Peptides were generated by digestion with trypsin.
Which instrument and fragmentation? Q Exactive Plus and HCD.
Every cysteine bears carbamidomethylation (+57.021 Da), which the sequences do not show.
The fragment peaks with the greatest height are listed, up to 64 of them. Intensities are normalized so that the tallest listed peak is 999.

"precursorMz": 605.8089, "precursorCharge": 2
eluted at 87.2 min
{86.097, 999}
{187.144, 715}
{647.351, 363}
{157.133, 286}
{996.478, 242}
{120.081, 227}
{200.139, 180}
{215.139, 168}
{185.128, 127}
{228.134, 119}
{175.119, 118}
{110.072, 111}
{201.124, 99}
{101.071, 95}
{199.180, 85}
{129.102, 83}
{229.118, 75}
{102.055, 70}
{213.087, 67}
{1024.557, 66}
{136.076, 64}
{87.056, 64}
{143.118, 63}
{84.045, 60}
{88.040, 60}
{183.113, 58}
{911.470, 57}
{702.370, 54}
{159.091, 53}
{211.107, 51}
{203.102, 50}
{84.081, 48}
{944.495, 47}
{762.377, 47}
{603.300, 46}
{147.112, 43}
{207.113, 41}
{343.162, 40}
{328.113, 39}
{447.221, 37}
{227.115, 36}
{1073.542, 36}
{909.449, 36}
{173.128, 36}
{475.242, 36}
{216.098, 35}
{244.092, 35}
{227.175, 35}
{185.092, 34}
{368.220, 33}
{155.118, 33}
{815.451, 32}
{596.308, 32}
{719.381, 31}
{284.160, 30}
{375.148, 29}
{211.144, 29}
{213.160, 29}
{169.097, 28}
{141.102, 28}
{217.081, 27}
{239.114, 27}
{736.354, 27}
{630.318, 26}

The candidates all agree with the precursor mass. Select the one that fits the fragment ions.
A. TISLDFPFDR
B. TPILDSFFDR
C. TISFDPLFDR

Select C (TISFDPLFDR).

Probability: 99%
Fragment matches: {"175.119": "y1", "647.351": "y5", "762.377": "y6", "909.449": "y7", "996.478": "y8", "215.139": "b2", "630.318": "y5-NH3", "284.160": "b3-H2O", "187.144": "a2", "173.128": "internal IS-CO", "183.113": "internal IS-H2O", "185.092": "internal DP-CO", "201.124": "internal IS", "211.144": "internal PL", "213.087": "internal DP", "86.097": "L/I immonium", "88.040": "D immonium", "120.081": "F immonium"}
Probably co-isolated: NLDPDWEEIVQHYR (3+, m/z 605.29): b2 228.134, b3 343.162, y3 475.242, y4 603.300, y5 702.370, y6 815.451, y7 944.495, y8 1073.542